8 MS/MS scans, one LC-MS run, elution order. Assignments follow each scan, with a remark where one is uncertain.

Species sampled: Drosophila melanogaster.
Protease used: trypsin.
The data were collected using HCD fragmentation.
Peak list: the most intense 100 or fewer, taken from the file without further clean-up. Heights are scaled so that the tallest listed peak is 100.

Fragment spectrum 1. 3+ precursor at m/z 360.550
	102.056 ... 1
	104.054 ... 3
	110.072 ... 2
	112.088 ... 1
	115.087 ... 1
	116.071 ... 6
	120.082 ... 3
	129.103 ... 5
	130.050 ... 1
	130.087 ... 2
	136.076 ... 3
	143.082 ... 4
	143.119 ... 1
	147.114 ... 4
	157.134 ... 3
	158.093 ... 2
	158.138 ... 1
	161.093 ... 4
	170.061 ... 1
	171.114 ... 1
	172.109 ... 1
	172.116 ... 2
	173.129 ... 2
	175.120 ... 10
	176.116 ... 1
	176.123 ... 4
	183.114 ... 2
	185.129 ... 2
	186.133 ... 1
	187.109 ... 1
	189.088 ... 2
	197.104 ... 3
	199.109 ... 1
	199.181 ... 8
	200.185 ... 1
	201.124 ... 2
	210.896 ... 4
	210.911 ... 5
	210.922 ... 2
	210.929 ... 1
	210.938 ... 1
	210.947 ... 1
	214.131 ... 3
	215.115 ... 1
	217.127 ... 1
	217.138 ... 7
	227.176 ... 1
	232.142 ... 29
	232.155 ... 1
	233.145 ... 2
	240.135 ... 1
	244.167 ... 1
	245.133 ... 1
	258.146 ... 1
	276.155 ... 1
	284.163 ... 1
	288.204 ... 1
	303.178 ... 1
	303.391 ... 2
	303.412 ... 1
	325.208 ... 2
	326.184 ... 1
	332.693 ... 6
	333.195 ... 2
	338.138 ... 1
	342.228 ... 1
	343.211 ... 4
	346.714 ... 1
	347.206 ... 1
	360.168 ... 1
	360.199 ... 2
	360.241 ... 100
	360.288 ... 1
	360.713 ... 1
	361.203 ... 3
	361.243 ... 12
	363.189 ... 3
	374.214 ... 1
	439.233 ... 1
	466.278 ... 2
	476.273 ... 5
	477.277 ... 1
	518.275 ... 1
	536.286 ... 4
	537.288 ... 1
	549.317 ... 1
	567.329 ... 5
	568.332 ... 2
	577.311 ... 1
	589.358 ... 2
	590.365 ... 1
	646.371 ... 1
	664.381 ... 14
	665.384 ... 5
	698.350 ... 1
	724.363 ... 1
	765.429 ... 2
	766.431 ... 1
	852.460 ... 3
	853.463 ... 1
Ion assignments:
147.114,y1 +K
466.278,y3 +YR
567.329,y4 +T
664.381,y5 +P
332.693,y5^2
765.429,y6 +T
852.460,y7 +S
227.176,b2 +II
129.103,y1-H2O
130.087,y1-NH3
549.317,y4-H2O
646.371,y5-H2O
374.214,y6-H2O^2
199.181,a2
518.275,internal PTYR
112.088,R-NH3 immonium
136.076,Y immonium
200.185,a2 M+1
333.195,y5^2 M+1
568.332,y4 M+1
665.384,y5 M+1
766.431,y6 M+1
853.463,y7 M+1
Leading candidate: IISTPTYRK picked at isotope +1
P(correct): 0.99
Other candidates: none
Theoretical neutral mass: 1077.6182 Da

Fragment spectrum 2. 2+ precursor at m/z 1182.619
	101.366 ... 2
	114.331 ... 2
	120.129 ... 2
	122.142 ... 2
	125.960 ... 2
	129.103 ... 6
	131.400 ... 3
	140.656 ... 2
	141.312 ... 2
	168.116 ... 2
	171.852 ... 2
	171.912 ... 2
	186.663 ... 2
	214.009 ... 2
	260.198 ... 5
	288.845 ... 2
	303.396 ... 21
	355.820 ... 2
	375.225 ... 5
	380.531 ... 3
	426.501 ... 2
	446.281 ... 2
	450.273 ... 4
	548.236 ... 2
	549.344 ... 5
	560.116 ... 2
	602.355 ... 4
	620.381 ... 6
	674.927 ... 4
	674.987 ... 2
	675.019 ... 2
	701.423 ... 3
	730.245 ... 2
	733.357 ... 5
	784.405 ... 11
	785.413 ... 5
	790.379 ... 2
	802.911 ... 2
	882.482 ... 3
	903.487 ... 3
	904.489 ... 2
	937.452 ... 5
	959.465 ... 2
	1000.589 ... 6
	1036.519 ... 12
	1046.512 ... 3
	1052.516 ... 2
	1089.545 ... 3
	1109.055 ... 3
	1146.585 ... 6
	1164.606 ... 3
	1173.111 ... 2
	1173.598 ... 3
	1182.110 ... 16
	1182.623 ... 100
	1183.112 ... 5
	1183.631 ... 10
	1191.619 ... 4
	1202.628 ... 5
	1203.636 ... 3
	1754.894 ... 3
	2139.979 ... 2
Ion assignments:
260.198,y2 +LK
375.225,y3 +D
602.355,y5 +NI
701.423,y6 +V
903.487,y8 +SD
1089.545,y10 +AD
446.281,b4
1046.512,b9
129.103,y1-H2O
1173.111,precursor-NH3^2
904.489,y8 M+1
Leading candidate: FKVAYGHENVKADSDVNIDLK picked at isotope +2
P(correct): 0.75
Other candidates: FKVAYGHEN[Deamidated]VKADSDVNIDLK picked at isotope +1 0.15
The extra dalton could be deamidation or an isotope peak.

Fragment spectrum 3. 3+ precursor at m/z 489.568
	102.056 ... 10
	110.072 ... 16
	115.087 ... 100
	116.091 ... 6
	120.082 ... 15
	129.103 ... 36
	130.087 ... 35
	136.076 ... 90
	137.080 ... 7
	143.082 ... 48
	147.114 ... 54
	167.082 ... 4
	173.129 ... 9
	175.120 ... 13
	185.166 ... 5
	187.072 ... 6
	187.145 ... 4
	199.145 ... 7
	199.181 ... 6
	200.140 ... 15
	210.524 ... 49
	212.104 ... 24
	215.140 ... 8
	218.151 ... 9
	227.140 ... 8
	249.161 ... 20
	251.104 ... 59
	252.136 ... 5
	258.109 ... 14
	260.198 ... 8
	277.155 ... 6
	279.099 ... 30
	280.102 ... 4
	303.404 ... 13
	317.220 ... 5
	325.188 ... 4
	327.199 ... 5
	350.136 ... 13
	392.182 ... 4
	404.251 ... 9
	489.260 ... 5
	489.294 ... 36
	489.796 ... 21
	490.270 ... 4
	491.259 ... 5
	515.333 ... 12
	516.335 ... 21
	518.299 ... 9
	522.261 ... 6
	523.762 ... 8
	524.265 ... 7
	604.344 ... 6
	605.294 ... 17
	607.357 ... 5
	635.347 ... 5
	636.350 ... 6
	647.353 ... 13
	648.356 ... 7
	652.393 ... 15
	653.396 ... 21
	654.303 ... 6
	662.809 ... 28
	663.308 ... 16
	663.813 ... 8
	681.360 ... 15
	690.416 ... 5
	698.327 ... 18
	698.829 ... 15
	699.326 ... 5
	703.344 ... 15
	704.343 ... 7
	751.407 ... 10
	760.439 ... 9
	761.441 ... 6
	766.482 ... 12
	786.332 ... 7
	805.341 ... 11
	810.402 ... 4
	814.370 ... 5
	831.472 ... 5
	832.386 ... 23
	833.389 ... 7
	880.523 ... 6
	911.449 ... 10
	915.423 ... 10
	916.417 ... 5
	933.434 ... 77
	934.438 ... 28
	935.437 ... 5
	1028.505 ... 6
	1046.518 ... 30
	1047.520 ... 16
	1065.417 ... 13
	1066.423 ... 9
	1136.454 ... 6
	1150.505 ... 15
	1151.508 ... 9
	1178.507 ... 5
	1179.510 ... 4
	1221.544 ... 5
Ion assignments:
147.114,y1 +K
260.198,y2 +I
317.220,y3 +G
404.251,y4 +S
518.299,y5 +N
681.360,y6 +Y
832.386,y7 +E[Cation:Na]
933.434,y8 +T
1046.518,y9 +L
523.762,y9^2
605.294,y10^2 +Y
662.809,y11^2 +D
698.327,y12^2 +A
143.082,b2 +AA
258.109,b3 +D
786.332,b7
129.103,y1-H2O
130.087,y1-NH3
814.370,y7-H2O
915.423,y8-H2O
1028.505,y9-H2O
115.087,a2
187.072,internal AD
187.145,internal LT-CO
215.140,internal LT
249.161,internal YL-CO
251.104,internal DY-CO
277.155,internal YL
279.099,internal DY
350.136,internal ADY
392.182,internal DYL
136.076,Y immonium
116.091,a2 M+1
137.080,Y immonium M+1
280.102,internal DY M+1
524.265,y9^2 M+1
663.308,y11^2 M+1
663.813,y11^2 M+2
698.829,y12^2 M+1
699.326,y12^2 M+2
833.389,y7 M+1
934.438,y8 M+1
935.437,y8 M+2
1047.520,y9 M+1
Leading candidate: AADYLTEYNSGIK + a sodium ion in place of a proton (+21.982 Da) (site open)
P(correct): 0.90
Other candidates: none

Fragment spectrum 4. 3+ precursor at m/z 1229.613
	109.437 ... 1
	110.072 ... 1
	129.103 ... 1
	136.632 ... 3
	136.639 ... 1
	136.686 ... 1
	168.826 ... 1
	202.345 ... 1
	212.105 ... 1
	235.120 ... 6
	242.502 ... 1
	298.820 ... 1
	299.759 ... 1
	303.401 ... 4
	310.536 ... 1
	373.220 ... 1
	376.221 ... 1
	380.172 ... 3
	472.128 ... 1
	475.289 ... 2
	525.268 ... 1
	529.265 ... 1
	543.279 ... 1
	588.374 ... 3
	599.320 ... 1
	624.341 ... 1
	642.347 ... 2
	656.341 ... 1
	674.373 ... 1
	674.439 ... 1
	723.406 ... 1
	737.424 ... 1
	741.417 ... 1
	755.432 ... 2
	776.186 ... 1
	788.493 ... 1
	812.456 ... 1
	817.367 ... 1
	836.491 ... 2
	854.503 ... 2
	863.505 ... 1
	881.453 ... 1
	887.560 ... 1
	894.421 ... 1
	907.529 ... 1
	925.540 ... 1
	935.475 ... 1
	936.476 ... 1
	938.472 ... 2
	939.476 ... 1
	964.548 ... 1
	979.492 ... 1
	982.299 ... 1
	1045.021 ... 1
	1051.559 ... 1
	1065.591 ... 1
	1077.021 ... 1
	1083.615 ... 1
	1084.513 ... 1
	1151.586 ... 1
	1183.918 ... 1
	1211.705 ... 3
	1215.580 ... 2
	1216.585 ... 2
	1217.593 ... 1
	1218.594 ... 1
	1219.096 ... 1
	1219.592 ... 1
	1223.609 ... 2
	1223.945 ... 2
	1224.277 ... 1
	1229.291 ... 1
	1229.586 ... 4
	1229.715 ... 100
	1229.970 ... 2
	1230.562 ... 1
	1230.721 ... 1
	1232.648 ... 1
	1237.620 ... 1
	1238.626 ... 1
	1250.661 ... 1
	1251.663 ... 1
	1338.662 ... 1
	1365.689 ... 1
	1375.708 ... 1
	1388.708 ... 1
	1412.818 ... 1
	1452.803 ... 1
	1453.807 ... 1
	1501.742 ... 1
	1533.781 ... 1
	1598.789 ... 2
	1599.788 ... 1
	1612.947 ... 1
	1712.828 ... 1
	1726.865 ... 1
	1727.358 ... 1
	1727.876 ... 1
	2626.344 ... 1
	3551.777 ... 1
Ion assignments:
373.220,y3 +PTR
599.320,y5 +PE
656.341,y6 +G
881.453,y9 +GPA
938.472,y10 +G
1051.559,y11 +I
1237.620,y13 +GE
1338.662,y14 +T
1501.742,y15 +Y
1598.789,y16 +P
1712.828,y17 +N
1077.021,y21^2
235.120,b2 +HP
1250.661,b10
1533.781,b12 +PW
380.172,b3-H2O
894.421,b7-H2O
1232.648,b10-H2O
1726.865,b14-H2O
1365.689,b23-H2O^2
1223.609,precursor-NH3^3
212.105,internal GGP
110.072,H immonium
939.476,y10 M+1
1223.945,precursor-NH3^3 M+1
1224.277,precursor-NH3^3 M+2
1238.626,y13 M+1
1251.663,b10 M+1
1599.788,y16 M+1
1727.876,b14-H2O M+1
Leading candidate: HPYQEKEPLKPWPNQTNPYTGEIGGPAGPEPTR picked at isotope +1
P(correct): 0.80
Other candidates: HPYQEKEPLKPWPN[Deamidated]QTNPYTGEIGGPAGPEPTR 0.05
The extra dalton could be deamidation or an isotope peak.

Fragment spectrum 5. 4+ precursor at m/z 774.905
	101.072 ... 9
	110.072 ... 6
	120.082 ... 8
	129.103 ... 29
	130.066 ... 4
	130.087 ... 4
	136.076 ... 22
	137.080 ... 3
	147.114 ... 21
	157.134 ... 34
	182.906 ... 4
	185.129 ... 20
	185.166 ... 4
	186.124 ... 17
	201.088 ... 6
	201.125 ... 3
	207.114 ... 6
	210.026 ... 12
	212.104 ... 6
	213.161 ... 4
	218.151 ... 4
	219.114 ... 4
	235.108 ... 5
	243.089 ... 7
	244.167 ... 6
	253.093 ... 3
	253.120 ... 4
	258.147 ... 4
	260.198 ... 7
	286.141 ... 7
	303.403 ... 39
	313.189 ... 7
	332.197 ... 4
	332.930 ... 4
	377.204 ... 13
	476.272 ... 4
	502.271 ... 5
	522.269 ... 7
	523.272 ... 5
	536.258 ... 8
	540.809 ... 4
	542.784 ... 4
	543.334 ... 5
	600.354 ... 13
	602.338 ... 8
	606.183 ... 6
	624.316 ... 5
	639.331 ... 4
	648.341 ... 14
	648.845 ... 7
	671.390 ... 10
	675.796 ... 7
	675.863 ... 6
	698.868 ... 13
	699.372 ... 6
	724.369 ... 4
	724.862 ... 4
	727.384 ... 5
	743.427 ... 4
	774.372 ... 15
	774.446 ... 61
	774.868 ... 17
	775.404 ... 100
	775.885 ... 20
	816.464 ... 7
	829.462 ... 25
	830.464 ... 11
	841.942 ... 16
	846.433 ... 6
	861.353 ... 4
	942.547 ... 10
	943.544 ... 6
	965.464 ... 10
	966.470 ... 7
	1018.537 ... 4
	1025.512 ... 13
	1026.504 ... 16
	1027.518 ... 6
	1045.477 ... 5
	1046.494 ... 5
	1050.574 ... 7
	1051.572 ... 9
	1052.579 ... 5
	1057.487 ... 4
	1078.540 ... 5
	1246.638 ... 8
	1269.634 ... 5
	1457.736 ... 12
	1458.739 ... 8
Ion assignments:
147.114,y1 +K
377.204,y3 +TE
476.272,y4 +V
965.464,y8
1078.540,y9 +I
1246.638,y11 +PA
1457.736,y13 +PN
185.129,b2 +AI
313.189,b3 +Q
1045.477,b9
727.384,b13^2
129.103,y1-H2O
130.087,y1-NH3
258.147,y2-H2O
157.134,a2
101.072,Q immonium
966.470,y8 M+1
1458.739,y13 M+1
Leading candidate: AIQTC[Carbamidomethyl]AERDPVVIGKPNPAIC[Carbamidomethyl]ESLVTEK picked at isotope +1
P(correct): 0.85
Other candidates: none
Theoretical neutral mass: 3094.5791 Da

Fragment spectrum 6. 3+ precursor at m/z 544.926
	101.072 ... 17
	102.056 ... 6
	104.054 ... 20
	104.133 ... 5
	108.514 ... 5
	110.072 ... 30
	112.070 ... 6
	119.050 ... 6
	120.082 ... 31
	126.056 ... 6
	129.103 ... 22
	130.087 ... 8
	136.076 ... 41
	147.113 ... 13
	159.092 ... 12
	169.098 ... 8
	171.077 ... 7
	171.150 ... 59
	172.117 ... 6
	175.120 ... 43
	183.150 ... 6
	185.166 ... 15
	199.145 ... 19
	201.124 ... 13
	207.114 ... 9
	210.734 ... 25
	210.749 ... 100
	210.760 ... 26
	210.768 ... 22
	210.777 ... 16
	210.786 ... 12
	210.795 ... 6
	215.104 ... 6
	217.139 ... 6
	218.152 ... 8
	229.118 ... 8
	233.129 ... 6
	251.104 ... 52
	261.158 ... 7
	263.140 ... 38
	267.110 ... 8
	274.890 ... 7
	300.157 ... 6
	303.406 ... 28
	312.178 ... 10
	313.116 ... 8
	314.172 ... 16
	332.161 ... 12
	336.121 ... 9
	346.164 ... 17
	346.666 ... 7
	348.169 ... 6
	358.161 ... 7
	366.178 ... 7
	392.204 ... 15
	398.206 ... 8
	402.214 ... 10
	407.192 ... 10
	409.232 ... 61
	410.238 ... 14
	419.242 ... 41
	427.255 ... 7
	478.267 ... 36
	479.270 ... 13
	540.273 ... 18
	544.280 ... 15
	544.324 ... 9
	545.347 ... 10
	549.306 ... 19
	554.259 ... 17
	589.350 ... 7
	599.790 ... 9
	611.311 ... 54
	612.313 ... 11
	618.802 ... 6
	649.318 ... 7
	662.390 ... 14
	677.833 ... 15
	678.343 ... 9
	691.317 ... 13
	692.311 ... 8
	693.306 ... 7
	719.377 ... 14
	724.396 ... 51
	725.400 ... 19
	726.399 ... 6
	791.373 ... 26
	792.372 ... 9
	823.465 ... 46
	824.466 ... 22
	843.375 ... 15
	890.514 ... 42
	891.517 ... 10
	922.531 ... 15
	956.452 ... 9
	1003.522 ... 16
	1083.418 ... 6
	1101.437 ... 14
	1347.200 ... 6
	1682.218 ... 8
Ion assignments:
175.120,y1 +R
419.242,y3 +PF
589.350,y5 +GI
599.790,y10^2
649.318,y11^2 +V
677.833,y12^2 +G
336.121,b3 +DYG
1101.437,b10
402.214,y3-NH3
1083.418,b10-H2O
251.104,a2
102.056,E immonium
120.082,F immonium
136.076,Y immonium
Leading candidate: DYGVLDEETGIPFR with a sodium ion in place of a proton (+21.982 Da); the site is not settled
P(correct): 0.75
Other candidates: none

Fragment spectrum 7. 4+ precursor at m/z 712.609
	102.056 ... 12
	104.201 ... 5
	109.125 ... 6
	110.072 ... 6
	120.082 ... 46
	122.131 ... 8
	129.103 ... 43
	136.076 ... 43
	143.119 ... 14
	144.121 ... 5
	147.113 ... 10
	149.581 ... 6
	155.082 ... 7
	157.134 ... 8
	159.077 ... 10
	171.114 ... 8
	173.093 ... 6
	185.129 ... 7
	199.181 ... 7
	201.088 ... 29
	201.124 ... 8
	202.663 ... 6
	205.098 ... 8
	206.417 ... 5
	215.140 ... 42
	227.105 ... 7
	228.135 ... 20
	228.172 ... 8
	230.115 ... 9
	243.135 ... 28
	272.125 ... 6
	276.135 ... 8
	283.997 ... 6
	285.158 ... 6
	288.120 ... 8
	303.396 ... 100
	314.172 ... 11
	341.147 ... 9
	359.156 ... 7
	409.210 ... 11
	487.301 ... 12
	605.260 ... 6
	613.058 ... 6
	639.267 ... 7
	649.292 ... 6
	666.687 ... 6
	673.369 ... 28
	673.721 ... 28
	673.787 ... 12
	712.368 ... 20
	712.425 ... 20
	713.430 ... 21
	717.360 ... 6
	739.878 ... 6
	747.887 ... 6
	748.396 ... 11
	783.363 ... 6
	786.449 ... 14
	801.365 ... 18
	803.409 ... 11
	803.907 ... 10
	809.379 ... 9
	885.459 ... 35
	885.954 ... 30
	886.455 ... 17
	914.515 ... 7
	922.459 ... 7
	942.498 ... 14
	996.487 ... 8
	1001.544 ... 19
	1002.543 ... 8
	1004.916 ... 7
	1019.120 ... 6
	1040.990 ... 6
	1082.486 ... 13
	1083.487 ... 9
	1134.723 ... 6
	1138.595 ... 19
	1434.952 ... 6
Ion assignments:
147.113,y1 +K
487.301,y4 +SRP
673.369,y6 +GE
786.449,y7 +I
914.515,y8 +Q
1001.544,y9 +S
1138.595,y10 +H
747.887,y13^2 +QEV
885.459,y15^2 +FQ
243.135,b2 +LE
314.172,b3 +A
801.365,b8
129.103,y1-H2O
803.409,y14-NH3^2
783.363,b8-H2O
215.140,a2
230.115,internal ASA
272.125,internal AEA
288.120,internal EAS
359.156,internal AEAS
102.056,E immonium
110.072,H immonium
120.082,F immonium
136.076,Y immonium
803.907,y14-NH3^2 M+1
885.954,y15^2 M+1
886.455,y15^2 M+2
1002.543,y9 M+1
Leading candidate: LEAEASAEYLFQQEVHSQIGESRPK picked at isotope +1
P(correct): 0.99
Other candidates: none
Theoretical neutral mass: 2845.3883 Da

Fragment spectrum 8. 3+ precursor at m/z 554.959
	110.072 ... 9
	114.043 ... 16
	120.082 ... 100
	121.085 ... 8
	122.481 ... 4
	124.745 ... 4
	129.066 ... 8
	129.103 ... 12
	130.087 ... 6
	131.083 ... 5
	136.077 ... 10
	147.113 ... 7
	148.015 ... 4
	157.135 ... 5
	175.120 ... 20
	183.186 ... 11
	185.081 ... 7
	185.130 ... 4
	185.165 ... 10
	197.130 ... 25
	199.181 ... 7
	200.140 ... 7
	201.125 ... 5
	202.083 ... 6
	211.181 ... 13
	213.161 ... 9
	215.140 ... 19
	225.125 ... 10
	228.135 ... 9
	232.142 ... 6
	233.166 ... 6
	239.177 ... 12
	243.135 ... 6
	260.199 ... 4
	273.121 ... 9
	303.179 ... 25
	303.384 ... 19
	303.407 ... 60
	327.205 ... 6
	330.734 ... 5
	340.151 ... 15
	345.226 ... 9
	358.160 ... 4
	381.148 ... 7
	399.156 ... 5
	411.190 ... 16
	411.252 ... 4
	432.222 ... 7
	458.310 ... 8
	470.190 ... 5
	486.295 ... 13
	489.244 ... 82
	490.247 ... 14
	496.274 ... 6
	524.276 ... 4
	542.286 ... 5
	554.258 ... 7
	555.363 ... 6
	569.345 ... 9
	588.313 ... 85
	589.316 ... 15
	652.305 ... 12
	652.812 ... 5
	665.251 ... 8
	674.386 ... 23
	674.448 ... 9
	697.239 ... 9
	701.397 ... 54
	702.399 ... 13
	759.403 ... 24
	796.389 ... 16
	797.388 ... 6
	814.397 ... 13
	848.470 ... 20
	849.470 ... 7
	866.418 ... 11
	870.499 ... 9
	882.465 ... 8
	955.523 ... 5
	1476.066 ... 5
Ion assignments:
175.120,y1 +R
303.179,y2 +Q
432.222,y3 +E
489.244,y4 +G
588.313,y5 +V
701.397,y6 +L
848.470,y7 +F
243.135,b2 +EL
358.160,b3 +D
542.286,b5 +AI
814.397,b8 +SNA
225.125,b2-H2O
340.151,b3-H2O
411.190,b4-H2O
524.276,b5-H2O
796.389,b8-H2O
215.140,a2
157.135,internal AI-CO
185.130,internal AI
185.165,internal LV-CO
201.125,internal IS
202.083,internal SN
213.161,internal LV
273.121,internal SNA
120.082,F immonium
121.085,F immonium M+1
490.247,y4 M+1
589.316,y5 M+1
702.399,y6 M+1
797.388,b8-H2O M+1
849.470,y7 M+1
Leading candidate: ELDAISNAFLVGEQR picked at isotope +1
P(correct): 0.99
Other candidates: none
Theoretical neutral mass: 1660.8420 Da